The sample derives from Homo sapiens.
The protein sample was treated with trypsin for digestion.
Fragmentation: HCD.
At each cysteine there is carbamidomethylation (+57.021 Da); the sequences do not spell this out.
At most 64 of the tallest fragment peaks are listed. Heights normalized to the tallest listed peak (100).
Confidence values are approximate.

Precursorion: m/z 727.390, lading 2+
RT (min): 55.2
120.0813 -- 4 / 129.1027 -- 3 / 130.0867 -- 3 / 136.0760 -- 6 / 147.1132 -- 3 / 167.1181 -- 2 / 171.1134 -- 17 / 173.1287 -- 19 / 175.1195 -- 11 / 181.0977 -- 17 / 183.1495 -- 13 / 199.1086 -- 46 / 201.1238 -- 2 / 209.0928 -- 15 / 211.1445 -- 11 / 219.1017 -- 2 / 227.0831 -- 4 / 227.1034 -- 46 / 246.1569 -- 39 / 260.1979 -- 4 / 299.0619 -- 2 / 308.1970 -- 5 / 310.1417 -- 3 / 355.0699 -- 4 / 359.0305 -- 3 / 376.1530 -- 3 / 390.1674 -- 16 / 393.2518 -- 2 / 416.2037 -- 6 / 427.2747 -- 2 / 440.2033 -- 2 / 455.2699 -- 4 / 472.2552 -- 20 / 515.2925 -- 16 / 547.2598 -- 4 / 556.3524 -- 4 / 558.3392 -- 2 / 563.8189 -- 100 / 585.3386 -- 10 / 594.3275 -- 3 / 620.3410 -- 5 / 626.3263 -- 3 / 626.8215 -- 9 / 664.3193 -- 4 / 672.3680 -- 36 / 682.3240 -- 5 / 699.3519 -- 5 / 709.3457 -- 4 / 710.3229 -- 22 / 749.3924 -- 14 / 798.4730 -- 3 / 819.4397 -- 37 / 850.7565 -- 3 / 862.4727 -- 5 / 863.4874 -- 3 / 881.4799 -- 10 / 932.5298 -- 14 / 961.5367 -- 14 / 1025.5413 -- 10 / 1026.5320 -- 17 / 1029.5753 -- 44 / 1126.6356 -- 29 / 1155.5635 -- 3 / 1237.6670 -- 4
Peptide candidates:
1) (+42.01)-SPTPPLFSLPEAR | 0.99
Modifications: acetylation on the N-terminus; Formula: C67H104N16O20; Theoretical neutral mass: 1452.7613 Da; Share of listed intensity explained: 67%; Bond coverage: 10 of 12; Protein: THO complex subunit 1 (THOC1, Q96FV9); Species: Homo sapiens; Measured neutral mass: 1452.765 Da; Residues the ladder does not order: S1-P2, P10-E11
Interpreted peaks: 175.1195: y1, 246.1569: y2, 472.2552: y4, 585.3386: y5, 672.3680: y6, 819.4397: y7, 932.5298: y8, 1029.5753: y9, 515.2925: y9^2, 1126.6356: y10, 563.8189: y10^2, 227.1034: b2, 209.0928: b2-18, 310.1417: b3-18, 199.1086: a2, 173.1287: internal SL-28, 183.1495: internal PL-28, 201.1238: internal SL, 211.1445: internal PL, 308.1970: internal PPL, 455.2699: internal PPLF, 120.0813: immonium F